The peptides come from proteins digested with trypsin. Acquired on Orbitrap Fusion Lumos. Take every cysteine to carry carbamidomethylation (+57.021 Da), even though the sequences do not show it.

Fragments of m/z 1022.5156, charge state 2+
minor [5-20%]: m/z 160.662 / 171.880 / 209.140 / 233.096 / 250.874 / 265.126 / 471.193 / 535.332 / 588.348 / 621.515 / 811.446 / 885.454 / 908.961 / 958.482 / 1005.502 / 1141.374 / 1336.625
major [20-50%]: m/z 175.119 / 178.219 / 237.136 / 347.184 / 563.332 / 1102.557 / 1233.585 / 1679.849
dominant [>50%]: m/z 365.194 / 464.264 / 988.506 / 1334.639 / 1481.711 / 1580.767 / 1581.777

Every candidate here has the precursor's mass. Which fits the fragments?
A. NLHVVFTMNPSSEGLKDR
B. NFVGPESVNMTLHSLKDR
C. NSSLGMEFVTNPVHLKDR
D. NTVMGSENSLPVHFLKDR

Answer: A

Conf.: 0.99
Assignments: y1 175.119, y5 588.348, y9 988.506, y10 1102.557, y11 1233.585, y12 1334.639, y13 1481.711, y14 1580.767, y15 1679.849, y16++ 908.961, b3 365.194, b4 464.264, b5 563.332, b7 811.446, b3-H2O 347.184, internal-HV-CO 209.140, internal-TM 233.096, internal-HV 237.136, y14 isotope 1581.777